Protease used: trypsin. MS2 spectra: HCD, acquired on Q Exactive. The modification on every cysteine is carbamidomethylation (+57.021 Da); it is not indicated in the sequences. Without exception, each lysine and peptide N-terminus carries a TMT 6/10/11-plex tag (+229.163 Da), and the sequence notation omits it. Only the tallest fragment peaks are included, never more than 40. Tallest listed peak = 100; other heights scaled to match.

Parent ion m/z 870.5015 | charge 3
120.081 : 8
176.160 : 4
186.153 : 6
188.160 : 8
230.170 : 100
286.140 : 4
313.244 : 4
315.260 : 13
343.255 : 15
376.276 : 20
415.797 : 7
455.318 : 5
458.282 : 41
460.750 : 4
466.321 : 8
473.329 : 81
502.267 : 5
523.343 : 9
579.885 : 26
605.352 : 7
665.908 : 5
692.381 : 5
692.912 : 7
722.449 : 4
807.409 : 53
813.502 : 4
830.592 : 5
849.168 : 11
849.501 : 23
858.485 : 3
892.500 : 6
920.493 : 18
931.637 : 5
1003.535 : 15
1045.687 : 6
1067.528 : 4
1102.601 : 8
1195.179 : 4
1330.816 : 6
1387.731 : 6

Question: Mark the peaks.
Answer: y1 376.28, y2 473.33, y3 830.59, y3++ 415.80, y4 931.64, y4++ 466.32, y5 1045.69, y5++ 523.34, y6++ 579.89, y8 1330.82, y8++ 665.91, y9++ 722.45, b1 343.26, b2 458.28, b3 605.35, b4 692.38, b5 807.41, b6 920.49, b7 1067.53, y2-H2O 455.32, b7-CH4SO 1003.54, b8-CH4SO 1102.60, b11-CH4SO 1387.73, a1 315.26, a6 892.50, parent-CH4SO+++ 849.17, internal LGD 286.14, immonium F 120.08, tag ion 230.17, parent-CH4SO+++ M+1 849.50

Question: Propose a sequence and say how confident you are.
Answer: IDFSDIM[Oxidation]VLGDINTKPK (firm, 99%)

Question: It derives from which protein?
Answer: Solute carrier family 12 member 2 (Slc12a2, P55012), residues 1074 to 1090.

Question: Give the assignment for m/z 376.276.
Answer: What appears at m/z 376.276 is y1, namely the last residue (K), charge 1+.

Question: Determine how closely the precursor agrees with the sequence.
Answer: The m/z calculates to 870.4991, so the error is +2.8 ppm.

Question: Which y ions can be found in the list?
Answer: y1, y2, y3, y4, y5, y6, y8 and y9.